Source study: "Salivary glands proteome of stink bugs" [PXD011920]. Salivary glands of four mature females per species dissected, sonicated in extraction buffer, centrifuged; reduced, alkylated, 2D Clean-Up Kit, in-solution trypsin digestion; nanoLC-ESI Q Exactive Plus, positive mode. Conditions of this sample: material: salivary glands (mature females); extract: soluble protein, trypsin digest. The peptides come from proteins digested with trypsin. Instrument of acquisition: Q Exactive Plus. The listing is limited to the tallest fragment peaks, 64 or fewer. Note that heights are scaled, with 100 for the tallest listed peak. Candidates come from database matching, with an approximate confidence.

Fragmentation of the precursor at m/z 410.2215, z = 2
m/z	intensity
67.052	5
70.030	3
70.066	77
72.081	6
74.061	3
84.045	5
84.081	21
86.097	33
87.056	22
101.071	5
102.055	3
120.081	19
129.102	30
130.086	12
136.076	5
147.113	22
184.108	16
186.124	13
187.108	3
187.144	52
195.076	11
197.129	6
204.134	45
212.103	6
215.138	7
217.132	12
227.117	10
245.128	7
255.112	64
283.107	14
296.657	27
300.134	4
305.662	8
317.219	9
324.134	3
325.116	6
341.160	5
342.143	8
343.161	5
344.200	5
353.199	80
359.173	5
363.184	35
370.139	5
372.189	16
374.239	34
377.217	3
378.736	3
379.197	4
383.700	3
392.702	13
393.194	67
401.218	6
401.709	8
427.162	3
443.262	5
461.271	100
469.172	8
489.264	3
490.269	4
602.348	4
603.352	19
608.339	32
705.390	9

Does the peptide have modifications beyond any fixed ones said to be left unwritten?
No.

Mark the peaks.
147.11 y1 +K
317.22 y3 +GI
374.24 y4 +G
461.27 y5 +S
608.34 y6 +F
705.39 y7 +P
353.20 y7^2+
212.10 b2 +NP
359.17 b3 +F
129.10 y1-18
130.09 y1-17
443.26 y5-18
195.08 b2-17
341.16 b3-18
342.14 b3-17
87.06 a1
184.11 a2
401.22 precursor-18^2+
401.71 precursor-17^2+
217.13 int. PF-28
245.13 int. PF
70.07 imm. P
84.08 imm. K-17
86.10 imm. L/I
120.08 imm. F

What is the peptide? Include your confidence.
* NPFSGGIK 90%
* NPFSGIGK 10%